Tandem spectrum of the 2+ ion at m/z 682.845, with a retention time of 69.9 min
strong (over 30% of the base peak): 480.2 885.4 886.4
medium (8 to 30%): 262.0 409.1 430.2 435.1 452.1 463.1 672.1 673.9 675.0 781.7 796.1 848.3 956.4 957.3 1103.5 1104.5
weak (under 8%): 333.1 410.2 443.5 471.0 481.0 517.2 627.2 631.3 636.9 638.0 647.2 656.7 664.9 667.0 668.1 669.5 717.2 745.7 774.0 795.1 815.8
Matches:
#1 FNFAPASLSGPEK: 99%
Monoisotopic mass: 1363.6772 Da
Share of listed intensity explained: 72%
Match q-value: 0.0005
Protein: Metalloendopeptidase (PMACD_LOCUS3424, A0A821P9W8)
Residues: 119-131
Precursor neutral mass: 1363.675 Da
Residues whose order the peaks leave open: F1-N2, P5-L8, G10-K13
Peaks accounted for: y4+ 430.2 | y5+ 517.2 | y9+ 885.4 | y10+ 956.4 | y11+ 1103.5 | b2+ 262.0 | b3+ 409.1 | b4+ 480.2 | b8+ 848.3 | b4-NH3+ 463.1 | b6-NH3+ 631.3 | a4+ 452.1 | precursor-H2O++ 673.9 | b3+ M+1 410.2 | b4+ M+1 481.0 | y9+ M+1 886.4 | y10+ M+1 957.3 | y11+ M+1 1104.5

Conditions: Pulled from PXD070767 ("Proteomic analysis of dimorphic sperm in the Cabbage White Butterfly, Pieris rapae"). Sample source (organism): Pieris rapae rapae. The study characterizes the sperm proteome of the Cabbage White butterfly, comparing fertilizing eupyrene sperm with anucleate apyrene sperm. Sperm morphs were separated by panning from wild-caught adult males, pooled three males per biological replicate (six per morph), and analyzed label-free with technical replicates. Sperm from ejaculatory duct separated by panning in PBS with protease inhibitor, pelleted; tryptic peptides on 50 cm PepMap C18, 240 min gradient, Orbitrap Fusion Lumos DDA positive mode, CID MS2; label-free quantification in Proteome Discoverer 2.4. Sample details: health: wild-caught adult male. Digestion protease: trypsin. Acquisition: CID on Orbitrap Fusion Lumos. The fragment scans are low resolution (about ±0.5 m/z).